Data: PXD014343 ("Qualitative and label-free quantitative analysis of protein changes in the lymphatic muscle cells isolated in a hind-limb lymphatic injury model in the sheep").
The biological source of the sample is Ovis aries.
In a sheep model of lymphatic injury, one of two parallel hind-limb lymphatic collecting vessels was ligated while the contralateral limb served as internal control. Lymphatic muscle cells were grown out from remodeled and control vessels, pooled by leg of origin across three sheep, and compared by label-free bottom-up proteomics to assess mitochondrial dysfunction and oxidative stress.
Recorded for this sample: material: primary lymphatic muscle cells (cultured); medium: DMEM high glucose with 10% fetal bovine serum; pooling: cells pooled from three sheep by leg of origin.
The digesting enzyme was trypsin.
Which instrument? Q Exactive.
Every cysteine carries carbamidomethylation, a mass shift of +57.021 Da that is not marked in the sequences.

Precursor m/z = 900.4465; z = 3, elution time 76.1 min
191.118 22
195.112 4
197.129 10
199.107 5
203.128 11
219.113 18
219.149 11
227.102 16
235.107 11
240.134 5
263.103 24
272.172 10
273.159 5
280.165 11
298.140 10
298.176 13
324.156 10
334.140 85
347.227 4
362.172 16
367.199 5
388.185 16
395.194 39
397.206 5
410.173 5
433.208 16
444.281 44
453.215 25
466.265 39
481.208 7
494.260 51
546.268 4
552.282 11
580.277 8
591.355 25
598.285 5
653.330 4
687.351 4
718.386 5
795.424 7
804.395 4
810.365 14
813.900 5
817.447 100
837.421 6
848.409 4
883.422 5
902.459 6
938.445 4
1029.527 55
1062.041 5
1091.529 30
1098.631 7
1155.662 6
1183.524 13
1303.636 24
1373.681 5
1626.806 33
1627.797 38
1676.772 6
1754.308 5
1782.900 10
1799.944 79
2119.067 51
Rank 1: AFDFVPPEAVPEQKDPDPEFPTVK, probability 0.90
PTMs: none; Theoretical neutral mass: 2698.3166 Da; Precursor mass error: +0.4 ppm; Bonds covered: 10 of 23; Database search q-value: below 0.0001; Neutral mass: 2698.318 Da; Residues the ladder does not order: A1-F2, P6-V10, P11-D15, P16-D17, P18-E19, T22-K24
Peak assignments: y7 (817.447), b3 (334.140), y9 (1029.527), int PPEAV (494.260), y4 (444.281), int PPEA (395.194), y14 iso1 (1627.797), y14 (1626.806), a4 (453.215), y5 (591.355), a2 (191.118), b2 (219.113), int DFV (362.172), int PTV (298.176), a5 (552.282), int PTV-H2O (280.165), int PEA (298.140), int PPE (324.156), b5 (580.277), b4 (481.208), y14²⁺ (813.900), int PEQKD (598.285), int PEAV (397.206), int FDF (410.173), y3 (347.227)